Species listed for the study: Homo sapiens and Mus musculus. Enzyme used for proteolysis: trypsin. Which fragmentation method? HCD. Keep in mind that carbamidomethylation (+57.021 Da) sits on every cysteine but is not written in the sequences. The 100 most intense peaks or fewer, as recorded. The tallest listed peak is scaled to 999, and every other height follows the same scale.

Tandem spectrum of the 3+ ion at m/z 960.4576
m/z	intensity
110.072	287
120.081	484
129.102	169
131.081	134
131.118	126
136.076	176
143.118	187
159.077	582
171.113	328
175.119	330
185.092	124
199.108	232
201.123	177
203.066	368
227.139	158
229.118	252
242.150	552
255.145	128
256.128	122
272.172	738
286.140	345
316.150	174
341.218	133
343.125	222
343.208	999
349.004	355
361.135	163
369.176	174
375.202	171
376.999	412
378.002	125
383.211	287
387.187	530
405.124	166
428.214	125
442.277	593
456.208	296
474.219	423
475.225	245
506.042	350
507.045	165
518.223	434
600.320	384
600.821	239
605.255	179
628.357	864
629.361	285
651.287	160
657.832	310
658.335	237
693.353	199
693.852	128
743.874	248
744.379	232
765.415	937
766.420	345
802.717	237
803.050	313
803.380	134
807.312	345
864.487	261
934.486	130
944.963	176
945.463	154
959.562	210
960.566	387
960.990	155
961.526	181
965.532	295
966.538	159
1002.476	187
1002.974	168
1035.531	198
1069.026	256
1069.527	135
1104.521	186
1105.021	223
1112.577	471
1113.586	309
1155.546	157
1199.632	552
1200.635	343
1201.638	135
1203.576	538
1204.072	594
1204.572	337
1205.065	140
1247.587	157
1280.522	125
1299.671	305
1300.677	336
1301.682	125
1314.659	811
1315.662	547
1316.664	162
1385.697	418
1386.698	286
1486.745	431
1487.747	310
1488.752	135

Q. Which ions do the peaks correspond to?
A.
175.119 y1
272.172 y2
343.208 y3
442.277 y4
628.357 y5
765.415 y6
383.211 y6++
864.487 y7
965.532 y8
1199.632 y10
600.320 y10++
1314.659 y11
657.832 y11++
1385.697 y12
693.353 y12++
1486.745 y13
743.874 y13++
944.963 y17++
1002.476 y18++
1104.521 y20++
1203.576 y22++
159.077 b2
387.187 b4
474.219 b5
1280.522 b13
255.145 y2-NH3
369.176 b4-H2O
456.208 b5-H2O
131.081 a2
143.118 internal GL-CO
171.113 internal GL
185.092 internal SP
199.108 internal PT
201.123 internal TV
203.066 internal DS
229.118 internal LD
256.128 internal PTG
286.140 internal GLD
316.150 internal LDS
405.124 internal DSSD
518.223 internal PTGFD
605.255 internal PTGFDS
110.072 imm H
120.081 imm F
475.225 b5 isotope
600.821 y10++ isotope
629.361 y5 isotope
658.335 y11++ isotope
693.852 y12++ isotope
744.379 y13++ isotope
766.420 y6 isotope
945.463 y17++ isotope
966.538 y8 isotope
1002.974 y18++ isotope
1105.021 y20++ isotope
1200.635 y10 isotope
1201.638 y10 2nd isotope
1204.072 y22++ isotope
1204.572 y22++ 2nd isotope
1205.065 y22++ 3rd isotope
1315.662 y11 isotope
1316.664 y11 2nd isotope
1386.698 y12 isotope
1487.747 y13 isotope
1488.752 y13 2nd isotope

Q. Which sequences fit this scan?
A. {"TGLDSPTGFDSSDITAN(deam)SFTVHWVAPR": 0.99}